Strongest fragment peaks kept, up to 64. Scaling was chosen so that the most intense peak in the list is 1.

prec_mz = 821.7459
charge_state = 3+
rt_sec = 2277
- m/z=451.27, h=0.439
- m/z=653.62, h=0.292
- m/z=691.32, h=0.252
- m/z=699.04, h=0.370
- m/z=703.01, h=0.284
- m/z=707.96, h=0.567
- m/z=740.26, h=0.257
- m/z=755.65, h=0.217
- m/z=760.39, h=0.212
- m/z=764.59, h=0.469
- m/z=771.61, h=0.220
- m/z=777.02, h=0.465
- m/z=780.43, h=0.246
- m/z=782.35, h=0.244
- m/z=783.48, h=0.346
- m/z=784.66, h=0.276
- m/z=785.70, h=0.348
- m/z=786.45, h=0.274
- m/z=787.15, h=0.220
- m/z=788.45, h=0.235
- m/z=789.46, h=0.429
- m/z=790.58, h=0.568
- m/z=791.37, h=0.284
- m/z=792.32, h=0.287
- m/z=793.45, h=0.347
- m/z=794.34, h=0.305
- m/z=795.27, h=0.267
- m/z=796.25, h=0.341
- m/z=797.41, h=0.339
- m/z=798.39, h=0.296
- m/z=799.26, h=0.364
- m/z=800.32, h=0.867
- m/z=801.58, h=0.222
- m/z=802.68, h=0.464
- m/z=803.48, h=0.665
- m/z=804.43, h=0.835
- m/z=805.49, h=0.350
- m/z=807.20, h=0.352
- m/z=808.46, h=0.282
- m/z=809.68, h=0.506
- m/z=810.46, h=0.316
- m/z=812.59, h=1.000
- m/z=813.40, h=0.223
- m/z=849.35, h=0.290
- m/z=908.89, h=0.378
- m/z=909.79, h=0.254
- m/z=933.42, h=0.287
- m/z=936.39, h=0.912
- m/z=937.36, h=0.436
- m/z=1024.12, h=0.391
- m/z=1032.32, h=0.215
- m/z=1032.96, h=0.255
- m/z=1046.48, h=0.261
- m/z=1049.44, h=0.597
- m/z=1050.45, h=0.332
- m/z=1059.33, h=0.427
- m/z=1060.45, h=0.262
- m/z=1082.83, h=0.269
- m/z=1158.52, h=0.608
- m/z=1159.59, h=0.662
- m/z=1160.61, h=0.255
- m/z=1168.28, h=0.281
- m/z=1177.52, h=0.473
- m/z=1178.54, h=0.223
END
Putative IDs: {"KGITSENEAEVKQLSSETDLER": 0.99}
Calculated mass: 2462.2136 Da; Precursor error: +0.9 ppm; Intensity explained: 28%; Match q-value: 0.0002; Protein: Wolframin (Wfs1, P56695); Protein positions: 154-175; Precursor neutral mass: 2462.216 Da; Stretches of unproven order: G2-I3, S5-E10, S16-D19, L20-R22
Fragment assignments:
653.62,y11++ or y17-H2O+++
703.01,y12++
707.96,b13++
764.59,b14++
849.35,y7+
936.39,y8+
937.36,y8+ iso1
1024.12,b19++
1032.96,y18++
1049.44,y9+
1050.45,y9+ iso1
1082.83,y19++
1158.52,b11+
1168.28,y21++
1177.52,y10+
1178.54,y10+ iso1

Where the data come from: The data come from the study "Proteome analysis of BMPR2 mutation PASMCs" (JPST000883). Species sampled: Mus musculus. The sample: material: pulmonary artery smooth muscle cells; treatment: hypoxia. Digested with trypsin. Instrument used: Orbitrap Fusion ETD. Expect fragment mass errors of up to 0.5 m/z.